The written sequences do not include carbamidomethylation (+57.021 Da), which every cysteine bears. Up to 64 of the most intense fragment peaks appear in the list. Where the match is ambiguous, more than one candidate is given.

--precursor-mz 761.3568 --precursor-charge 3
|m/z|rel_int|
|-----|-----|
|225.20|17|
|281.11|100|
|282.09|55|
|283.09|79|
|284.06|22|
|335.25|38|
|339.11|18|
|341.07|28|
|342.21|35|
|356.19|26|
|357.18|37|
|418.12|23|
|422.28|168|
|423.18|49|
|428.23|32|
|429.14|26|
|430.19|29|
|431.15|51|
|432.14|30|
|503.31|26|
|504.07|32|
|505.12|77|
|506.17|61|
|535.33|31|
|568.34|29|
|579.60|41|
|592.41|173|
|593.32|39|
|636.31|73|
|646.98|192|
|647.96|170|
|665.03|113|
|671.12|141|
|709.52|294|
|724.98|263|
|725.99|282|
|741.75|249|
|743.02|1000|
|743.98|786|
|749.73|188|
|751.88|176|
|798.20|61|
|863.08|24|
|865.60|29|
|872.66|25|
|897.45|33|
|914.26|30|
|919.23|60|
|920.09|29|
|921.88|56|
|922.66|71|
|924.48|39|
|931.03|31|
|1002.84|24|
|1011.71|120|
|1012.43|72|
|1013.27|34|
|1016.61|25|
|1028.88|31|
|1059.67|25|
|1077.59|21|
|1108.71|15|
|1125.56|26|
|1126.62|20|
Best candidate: [Acetyl]-ISNANEISANTNNTCTISTSK
Conf.: fairly confident, 85%
PTMs: acetylation on the N-terminus
Precursor error: -0.3 ppm
Protein: SWI/SNF global transcription activator complex subunit SWP82 (SWP82, P43554)
Species: Saccharomyces cerevisiae
Observed mass: 2281.049 Da
Interpreted peaks:
y3+ 335.25
b3+ 357.18
y4+ 422.28
y4+ M+1 423.18
b4+ 428.23
y5+ 535.33
y12++ or b6+ 671.12
y14++ 749.73
y8+ 897.45
b9-H2O+ 924.48
b17++ 931.03
y9+ or y19-H2O++ 1011.71
y10+ 1125.56
y10+ M+1 1126.62

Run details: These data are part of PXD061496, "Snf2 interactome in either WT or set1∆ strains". The sample was sourced from Saccharomyces cerevisiae. Proteins were cut into peptides with trypsin. Run on Orbitrap Fusion. MS2 resolution: low (0.5 m/z tolerance).